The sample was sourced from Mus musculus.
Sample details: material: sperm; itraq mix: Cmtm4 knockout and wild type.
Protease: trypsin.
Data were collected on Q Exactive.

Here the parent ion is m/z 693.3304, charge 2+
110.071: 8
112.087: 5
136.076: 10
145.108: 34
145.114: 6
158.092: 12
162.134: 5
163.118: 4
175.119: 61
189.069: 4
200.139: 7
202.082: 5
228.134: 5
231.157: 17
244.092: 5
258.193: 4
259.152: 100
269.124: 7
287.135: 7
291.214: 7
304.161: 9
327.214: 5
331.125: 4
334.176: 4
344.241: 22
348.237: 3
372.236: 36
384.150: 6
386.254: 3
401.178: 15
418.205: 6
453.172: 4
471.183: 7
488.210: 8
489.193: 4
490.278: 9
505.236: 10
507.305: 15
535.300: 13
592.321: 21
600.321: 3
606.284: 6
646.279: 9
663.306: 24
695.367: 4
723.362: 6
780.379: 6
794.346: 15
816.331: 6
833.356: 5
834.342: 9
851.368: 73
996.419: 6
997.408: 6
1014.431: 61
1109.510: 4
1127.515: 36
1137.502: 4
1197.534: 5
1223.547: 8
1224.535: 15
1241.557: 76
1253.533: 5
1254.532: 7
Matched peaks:
  175.12 y1
  304.16 y2
  418.21 y3
  505.24 y4
  606.28 y5
  663.31 y6
  794.35 y7
  851.37 y8
  1014.43 y9
  1127.52 y10
  259.15 b1
  372.24 b2
  535.30 b3
  592.32 b4
  723.36 b5
  780.38 b6
  158.09 y1-NH3
  287.14 y2-NH3
  401.18 y3-NH3
  488.21 y4-NH3
  646.28 y6-NH3
  833.36 y8-H2O
  834.34 y8-NH3
  996.42 y9-H2O
  997.41 y9-NH3
  1109.51 y10-H2O
  231.16 a1
  344.24 a2
  507.31 a3
  695.37 a5
  189.07 internal GM
  202.08 internal SN
  244.09 internal NE
  331.13 internal SNE
  334.18 internal LYG
  112.09 immonium R-NH3
  136.08 immonium Y
  145.11 tag ion
Possible peptides:
- (itraq4)-NLYGMGTSNER	very strong
Mods: an iTRAQ 4-plex tag on the N-terminus; Molecular formula: C54[13C]3H92N17[15N]O20S; Share of listed intensity explained: 76%; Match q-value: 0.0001; Protein: Pyruvate dehydrogenase E1 component subunit alpha, testis-specific form, mitochondrial (Pdha2, P35487); Termini: one end was not made by the enzyme; Residues the ladder does not order: none